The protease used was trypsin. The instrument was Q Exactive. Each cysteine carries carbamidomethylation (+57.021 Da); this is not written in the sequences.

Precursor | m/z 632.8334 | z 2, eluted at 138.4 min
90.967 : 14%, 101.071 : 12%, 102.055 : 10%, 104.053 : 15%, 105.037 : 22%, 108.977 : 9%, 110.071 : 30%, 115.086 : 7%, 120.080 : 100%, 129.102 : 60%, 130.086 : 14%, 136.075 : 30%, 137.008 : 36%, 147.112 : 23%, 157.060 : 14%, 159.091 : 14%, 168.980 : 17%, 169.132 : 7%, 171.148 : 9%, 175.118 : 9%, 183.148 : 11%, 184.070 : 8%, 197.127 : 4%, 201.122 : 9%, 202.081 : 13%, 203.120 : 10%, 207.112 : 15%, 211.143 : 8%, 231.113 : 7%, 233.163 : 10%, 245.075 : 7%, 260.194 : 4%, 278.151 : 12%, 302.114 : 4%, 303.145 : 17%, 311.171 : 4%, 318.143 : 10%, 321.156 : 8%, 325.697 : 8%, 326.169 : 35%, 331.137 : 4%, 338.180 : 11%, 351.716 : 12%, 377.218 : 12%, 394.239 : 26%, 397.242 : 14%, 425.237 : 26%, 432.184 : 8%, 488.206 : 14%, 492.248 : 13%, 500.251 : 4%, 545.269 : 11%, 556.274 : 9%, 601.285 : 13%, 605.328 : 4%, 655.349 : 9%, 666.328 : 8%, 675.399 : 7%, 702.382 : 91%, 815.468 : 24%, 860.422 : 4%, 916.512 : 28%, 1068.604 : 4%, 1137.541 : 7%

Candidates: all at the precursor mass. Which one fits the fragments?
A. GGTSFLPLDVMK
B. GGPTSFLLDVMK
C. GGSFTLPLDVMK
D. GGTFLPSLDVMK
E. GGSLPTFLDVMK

Choose C, GGSFTLPLDVMK.

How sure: almost certain, 99%
Ions assigned: y1 = 147.11 | y2 = 278.15 | y3 = 377.22 | y4 = 492.25 | y5 = 605.33 | y6 = 702.38 | y7 = 815.47 | y8 = 916.51 | b3 = 202.08 | y1-H2O = 129.10 | y1-NH3 = 130.09 | b3-H2O = 184.07 | b4-H2O = 331.14 | b5-H2O = 432.18 | b6-H2O = 545.27 | int. PLD = 326.17 | int. PLDV = 425.24 | int. PLDVM = 556.27 | imm M = 104.05 | imm F = 120.08